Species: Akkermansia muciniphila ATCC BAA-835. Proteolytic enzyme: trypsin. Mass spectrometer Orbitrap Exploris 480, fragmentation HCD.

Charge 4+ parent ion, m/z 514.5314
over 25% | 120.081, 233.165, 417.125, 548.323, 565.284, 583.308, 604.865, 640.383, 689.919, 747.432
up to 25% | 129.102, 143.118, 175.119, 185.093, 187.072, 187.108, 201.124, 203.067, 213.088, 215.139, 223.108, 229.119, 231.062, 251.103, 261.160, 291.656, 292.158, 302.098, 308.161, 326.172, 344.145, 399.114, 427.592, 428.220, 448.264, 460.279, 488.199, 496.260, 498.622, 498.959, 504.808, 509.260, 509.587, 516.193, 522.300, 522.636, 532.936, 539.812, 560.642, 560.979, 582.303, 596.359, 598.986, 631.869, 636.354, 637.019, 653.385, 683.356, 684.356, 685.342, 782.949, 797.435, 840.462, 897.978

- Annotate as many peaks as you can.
  imm. F 120.081, y1 175.119, int(DA) 187.072, int(LS) 201.124, int(DD-CO) 203.067, int(LD) 229.119, int(DD) 231.062, a2 233.165, b2 261.160, int(DDA) 302.098, int(LDD) 344.145, int(DDAD) 417.125, y7^2+ 448.264, y12^3+ 460.279, y13^3+ 498.622, y13^3+ 13C 498.959, y8^2+ 504.808, y14^3+ 522.300, y14^3+ 13C 522.636, y9-NH3^2+ 539.812, y9^2+ 548.323, y15^3+ 560.642, y15^3+ 13C 560.979, y16^3+ 598.986, y10^2+ 604.865, y11-NH3^2+ 631.869, y5-NH3 636.354, y11^2+ 640.383, y5 653.385, y12^2+ 689.919, y13^2+ 747.432, y14^2+ 782.949, y15^2+ 840.462, y16^2+ 897.978

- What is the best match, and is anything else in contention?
  FLDDADVALSLKNPPRQR, probability 0.99

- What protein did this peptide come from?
  Pseudouridine synthase (Amuc_0242, B2UMD6), residues 230 to 247.

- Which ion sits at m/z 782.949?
  The m/z 782.949 peak is y14^2+, meaning the last 14 residues (ADVALSLKNPPRQR), charge 2+.

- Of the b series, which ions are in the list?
  b2.

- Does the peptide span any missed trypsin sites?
  2 altogether: after K12 and R16.